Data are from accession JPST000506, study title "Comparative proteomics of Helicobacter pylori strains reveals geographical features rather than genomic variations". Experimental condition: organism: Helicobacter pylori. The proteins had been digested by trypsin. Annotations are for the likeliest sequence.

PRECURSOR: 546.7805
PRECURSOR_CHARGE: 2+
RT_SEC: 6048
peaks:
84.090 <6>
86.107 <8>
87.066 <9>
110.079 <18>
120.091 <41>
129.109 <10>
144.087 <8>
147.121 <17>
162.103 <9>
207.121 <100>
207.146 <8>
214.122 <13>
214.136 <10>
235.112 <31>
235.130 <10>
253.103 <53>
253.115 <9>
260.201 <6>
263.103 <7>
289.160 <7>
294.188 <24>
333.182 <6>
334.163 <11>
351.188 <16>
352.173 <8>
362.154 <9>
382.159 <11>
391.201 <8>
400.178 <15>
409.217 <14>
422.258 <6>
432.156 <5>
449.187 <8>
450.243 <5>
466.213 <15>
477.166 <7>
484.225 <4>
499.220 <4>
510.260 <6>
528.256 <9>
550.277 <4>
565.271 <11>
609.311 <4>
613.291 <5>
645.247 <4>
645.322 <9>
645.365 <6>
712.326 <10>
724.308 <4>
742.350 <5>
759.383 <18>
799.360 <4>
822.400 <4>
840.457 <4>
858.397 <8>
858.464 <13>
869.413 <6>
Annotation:
y2 +FK 294.188
y3 +D 409.217
y5 +VH 645.322
y6 +N 759.383
y7 +V 858.464
b2 +SF 235.112
b3 +V 334.163
b7 799.360
b7^2 400.178
y3-H2O 391.201
y4-H2O 528.256
y6-NH3 742.350
y7-H2O 840.457
a2 207.121
internal VNVH 450.243
internal NVHD 466.213
Proposed peptide: SFVNVHDFK
Match probability: 99%
Could also be: nothing close
Mods: none; Molecular formula: C51H73N13O14; Theoretical neutral mass: 1091.5400 Da; Cleavages seen: 5 of 8; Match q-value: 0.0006; Measured neutral mass: 1091.546 Da; Order not shown by the fragments: S1-F2, V5-H6, F8-K9